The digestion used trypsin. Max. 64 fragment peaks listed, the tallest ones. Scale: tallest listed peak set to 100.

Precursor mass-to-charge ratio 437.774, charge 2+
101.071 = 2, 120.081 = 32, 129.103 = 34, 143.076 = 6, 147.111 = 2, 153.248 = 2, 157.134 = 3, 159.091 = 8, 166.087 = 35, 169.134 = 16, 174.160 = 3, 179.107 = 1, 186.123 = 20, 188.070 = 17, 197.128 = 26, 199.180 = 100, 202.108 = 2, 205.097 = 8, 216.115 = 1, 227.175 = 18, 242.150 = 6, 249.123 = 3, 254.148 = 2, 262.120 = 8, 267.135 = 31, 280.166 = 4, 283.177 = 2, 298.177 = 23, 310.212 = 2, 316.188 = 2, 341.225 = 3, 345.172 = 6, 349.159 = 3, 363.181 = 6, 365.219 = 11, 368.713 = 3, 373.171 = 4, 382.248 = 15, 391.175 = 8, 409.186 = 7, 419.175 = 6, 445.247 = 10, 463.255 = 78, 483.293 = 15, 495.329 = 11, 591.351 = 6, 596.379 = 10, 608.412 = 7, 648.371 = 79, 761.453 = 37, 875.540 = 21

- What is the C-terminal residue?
  F = phenylalanine.

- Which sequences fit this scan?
  LLGKPVTF (confidence 99%)

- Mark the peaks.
  y1 166.09
y2 267.14
y4 463.26
y5 591.35
y6 648.37
y7 761.45
b2 227.18
b6 608.41
y2-H2O 249.12
y4-H2O 445.25
a2 199.18
internal PV-CO 169.13
internal GK 186.12
internal PV 197.13
internal PVT-H2O 280.17
internal GKP 283.18
internal PVT 298.18
internal GKPV 382.25
immonium F 120.08